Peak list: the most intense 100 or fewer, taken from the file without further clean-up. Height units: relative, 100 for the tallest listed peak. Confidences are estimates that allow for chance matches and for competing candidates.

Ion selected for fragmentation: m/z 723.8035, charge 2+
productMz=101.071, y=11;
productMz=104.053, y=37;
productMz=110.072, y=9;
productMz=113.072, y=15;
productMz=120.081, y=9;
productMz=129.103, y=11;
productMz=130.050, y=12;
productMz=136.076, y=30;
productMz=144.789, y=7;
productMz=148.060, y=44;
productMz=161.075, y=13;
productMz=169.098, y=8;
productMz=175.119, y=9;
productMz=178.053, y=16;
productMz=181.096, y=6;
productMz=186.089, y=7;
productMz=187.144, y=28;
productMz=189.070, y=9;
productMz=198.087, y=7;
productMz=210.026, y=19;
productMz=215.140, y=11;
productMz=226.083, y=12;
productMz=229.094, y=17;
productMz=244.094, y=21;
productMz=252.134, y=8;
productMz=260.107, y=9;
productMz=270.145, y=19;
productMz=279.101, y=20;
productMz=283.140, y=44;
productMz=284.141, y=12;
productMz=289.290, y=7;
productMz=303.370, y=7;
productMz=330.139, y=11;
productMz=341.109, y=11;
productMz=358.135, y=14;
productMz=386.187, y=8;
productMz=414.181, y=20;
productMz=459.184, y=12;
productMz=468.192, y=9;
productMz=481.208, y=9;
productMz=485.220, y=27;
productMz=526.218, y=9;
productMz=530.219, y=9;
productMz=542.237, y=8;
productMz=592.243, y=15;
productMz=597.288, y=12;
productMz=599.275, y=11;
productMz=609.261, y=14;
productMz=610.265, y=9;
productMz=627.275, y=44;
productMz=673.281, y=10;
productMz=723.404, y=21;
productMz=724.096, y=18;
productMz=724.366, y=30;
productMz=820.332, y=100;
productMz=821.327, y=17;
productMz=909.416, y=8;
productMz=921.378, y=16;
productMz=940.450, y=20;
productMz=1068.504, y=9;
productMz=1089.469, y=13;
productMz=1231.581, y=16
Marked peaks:
y1 +E	148.060
y2 +M	279.101
y8	820.332
y9 +T	921.378
y11 +PA	1089.469
b3 +GGN	229.094
b4 +E	358.135
b7 +PAT	627.275
y1-H2O	130.050
b4-NH3	341.109
b7-H2O	609.261
a4	330.139
a7	599.275
int(PAT-H2O)	252.134
int(MAG)	260.107
int(PAT)	270.145
int(PGQ)	283.140
int(PGQM)	414.181
int(PGQMA)	485.220
int(PGQMAG)	542.237
Q immonium	101.071
M immonium	104.053
int(PGQ) isotope	284.141
b7-H2O isotope	610.265
Proposed peptide: GGNEPATPGQMAGME, 99%
Chemical formula: C57H91N17O23S2
Monoisotopic mass: 1445.5915 Da
Share of listed intensity explained: 52%
Bonds covered: 6 of 14
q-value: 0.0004
Order not fixed by the main ion series: G1-N3, P5-A6, P8-G13

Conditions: For digestion, trypsin was used. Run on Q Exactive, fragmented with HCD.